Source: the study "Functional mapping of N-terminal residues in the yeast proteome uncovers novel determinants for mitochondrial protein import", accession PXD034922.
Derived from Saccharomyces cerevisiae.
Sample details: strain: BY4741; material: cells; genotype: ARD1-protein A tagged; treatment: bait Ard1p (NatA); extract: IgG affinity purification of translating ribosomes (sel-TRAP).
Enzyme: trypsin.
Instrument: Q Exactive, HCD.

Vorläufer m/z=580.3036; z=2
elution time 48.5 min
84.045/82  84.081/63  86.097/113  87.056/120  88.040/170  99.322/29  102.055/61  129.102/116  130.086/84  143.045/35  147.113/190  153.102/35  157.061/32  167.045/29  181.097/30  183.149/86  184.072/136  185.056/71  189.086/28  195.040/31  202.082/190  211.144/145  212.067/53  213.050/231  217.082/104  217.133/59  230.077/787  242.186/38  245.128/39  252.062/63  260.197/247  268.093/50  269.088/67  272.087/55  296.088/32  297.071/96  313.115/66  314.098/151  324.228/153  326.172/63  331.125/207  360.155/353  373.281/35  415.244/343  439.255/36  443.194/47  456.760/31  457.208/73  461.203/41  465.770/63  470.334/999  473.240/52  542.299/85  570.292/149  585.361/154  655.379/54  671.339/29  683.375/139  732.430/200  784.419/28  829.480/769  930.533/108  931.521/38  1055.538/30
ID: NDTPFDPILK [0.99]
Mods: none | Mass error: +0.5 ppm | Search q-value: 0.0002 | Protein match: N-terminal acetyltransferase A complex subunit NAT1 (NAT1, P12945) | Location: 761-770 | Species: Saccharomyces cerevisiae | Measured neutral mass: 1158.593 Da
Labelled peaks:
* 84.081 = K-NH3 immonium
* 86.097 = L/I immonium
* 87.056 = a1
* 88.040 = D immonium
* 129.102 = y1-H2O
* 130.086 = y1-NH3
* 147.113 = y1
* 183.149 = int PI-CO
* 189.086 = int DT-CO
* 202.082 = a2
* 211.144 = int PI
* 212.067 = b2-H2O
* 213.050 = b2-NH3
* 217.082 = int DT
* 217.133 = int PF-CO
* 230.077 = b2
* 242.186 = y2-H2O
* 245.128 = int PF
* 260.197 = y2
* 313.115 = b3-H2O
* 314.098 = b3-NH3
* 324.228 = int PIL
* 326.172 = int DPI
* 331.125 = b3
* 360.155 = int PFD
* 373.281 = y3
* 415.244 = y7 2+
* 439.255 = int DPIL
* 456.760 = y8-H2O 2+
* 457.208 = int PFDP
* 461.203 = int DTPF
* 465.770 = y8 2+
* 470.334 = y4
* 473.240 = int FDPI
* 570.292 = int PFDPI
* 585.361 = y5
* 683.375 = int PFDPIL
* 732.430 = y6
* 829.480 = y7
* 930.533 = y8